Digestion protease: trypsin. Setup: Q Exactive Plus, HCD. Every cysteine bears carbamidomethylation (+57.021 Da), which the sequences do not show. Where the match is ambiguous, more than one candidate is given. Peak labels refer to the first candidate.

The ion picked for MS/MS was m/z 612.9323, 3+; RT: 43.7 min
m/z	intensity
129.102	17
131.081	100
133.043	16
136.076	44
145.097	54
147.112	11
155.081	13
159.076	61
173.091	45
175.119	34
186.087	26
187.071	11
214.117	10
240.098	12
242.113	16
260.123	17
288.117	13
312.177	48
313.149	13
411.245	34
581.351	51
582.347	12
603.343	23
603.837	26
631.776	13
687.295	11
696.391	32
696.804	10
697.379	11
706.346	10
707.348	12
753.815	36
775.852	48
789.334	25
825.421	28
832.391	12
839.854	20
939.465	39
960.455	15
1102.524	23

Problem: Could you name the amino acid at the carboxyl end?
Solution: R, that is, arginine.

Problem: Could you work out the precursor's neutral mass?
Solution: First m/z − 1.00728, then × 3: 1835.775 Da.

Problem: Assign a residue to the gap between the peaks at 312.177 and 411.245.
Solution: Spacing 99.068 -> valine (V), residue mass 99.068.

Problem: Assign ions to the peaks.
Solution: 131.081 [a2], 159.076 [b2], 145.097 [int AT-CO], 581.351 [y5], 312.177 [y2], 173.091 [int AT], 136.076 [imm Y], 939.465 [y8], 753.815 [y12 2+], 175.119 [y1], 411.245 [y3], 825.421 [y7], 789.334 [y13 2+], 1102.524 [y9], 839.854 [y14 2+], 260.123 [b3], 242.113 [b3-H2O], 133.043 [imm C(cam)], 155.081 [int AT-H2O], 288.117 [int TAD], 313.149 [b4-H2O], 631.776 [y10 2+], 687.295 [y11-H2O 2+], 187.071 [int AD]

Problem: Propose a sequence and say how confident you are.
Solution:
1) SATADECYNEDGLVHR (high, 99%)

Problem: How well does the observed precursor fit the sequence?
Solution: The mass error is +0.3 ppm, as the calculated m/z is 612.9321.